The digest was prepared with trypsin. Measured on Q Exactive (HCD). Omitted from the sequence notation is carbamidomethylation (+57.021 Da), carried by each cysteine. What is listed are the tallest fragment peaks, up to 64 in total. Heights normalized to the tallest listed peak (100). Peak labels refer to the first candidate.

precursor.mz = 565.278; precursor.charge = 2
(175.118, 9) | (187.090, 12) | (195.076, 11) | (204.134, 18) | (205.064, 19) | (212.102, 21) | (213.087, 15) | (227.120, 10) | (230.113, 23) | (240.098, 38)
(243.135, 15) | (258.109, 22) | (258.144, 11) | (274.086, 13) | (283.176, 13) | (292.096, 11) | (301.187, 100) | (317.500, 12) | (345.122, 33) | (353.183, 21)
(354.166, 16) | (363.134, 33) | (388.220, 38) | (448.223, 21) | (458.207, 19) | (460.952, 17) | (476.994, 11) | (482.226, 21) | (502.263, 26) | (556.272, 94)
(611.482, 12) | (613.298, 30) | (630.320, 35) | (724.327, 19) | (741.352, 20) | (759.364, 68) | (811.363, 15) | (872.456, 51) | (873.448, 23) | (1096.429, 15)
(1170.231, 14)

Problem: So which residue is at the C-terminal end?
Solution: K = lysine.

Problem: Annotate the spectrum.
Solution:
  204.13 y2+ +GK
  301.19 y3+ +P
  388.22 y4+ +S
  502.26 y5+ +N
  630.32 y6+ +Q
  759.36 y7+ +E
  872.46 y8+ +L
  258.11 b2+ +QE
  283.18 y3-H2O+
  613.30 y6-NH3+
  741.35 y7-H2O+
  240.10 b2-H2O+
  353.18 b3-H2O+
  354.17 b3-NH3+
  482.23 b4-H2O+
  724.33 b6-H2O+
  811.36 b7-H2O+
  230.11 a2+
  556.27 precursor-H2O++
  243.14 internal EL

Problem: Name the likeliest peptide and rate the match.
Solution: QELEQNSPGK (very high, 99%)

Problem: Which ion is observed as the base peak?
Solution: m/z: 301.187 | Ion: y3+ | Description: the last 3 residues (PGK), charge 1+